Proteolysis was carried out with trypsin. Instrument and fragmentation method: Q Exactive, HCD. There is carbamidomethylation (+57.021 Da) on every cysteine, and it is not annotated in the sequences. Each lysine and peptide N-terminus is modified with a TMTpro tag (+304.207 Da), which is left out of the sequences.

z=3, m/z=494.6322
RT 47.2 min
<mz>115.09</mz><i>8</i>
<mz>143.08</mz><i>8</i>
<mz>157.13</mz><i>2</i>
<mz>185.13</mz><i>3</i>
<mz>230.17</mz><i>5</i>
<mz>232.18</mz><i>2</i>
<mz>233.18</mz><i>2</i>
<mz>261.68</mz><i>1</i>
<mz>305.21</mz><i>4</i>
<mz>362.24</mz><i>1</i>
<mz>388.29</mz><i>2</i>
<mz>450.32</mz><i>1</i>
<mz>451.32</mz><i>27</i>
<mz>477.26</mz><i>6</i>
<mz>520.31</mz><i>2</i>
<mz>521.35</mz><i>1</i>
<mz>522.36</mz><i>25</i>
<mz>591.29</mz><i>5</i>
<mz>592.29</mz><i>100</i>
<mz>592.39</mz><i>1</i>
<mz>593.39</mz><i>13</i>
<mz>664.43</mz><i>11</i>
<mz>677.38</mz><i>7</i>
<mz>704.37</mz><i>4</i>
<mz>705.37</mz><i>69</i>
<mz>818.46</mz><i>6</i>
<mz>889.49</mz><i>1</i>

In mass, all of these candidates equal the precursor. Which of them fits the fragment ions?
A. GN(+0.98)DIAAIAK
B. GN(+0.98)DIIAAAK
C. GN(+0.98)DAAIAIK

Option B. Matched b and y ions: 7 for A, 11 for B and 4 for C.

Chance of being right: 99%
Identified fragments: 592.29 (b3) | 705.37 (b4) | 451.32 (y1) | 522.36 (y2) | 593.39 (y3) | 664.43 (y4) | 115.09 (int(AA-CO)) | 143.08 (int(AA)) | 677.38 (a4) | 818.46 (b5) | 477.26 (b2) | 305.21 (cleaved tag) | 185.13 (int(IA)) | 157.13 (int(IA-CO)) | 362.24 (b1) | 889.49 (b6) | 261.68 (y2(2+))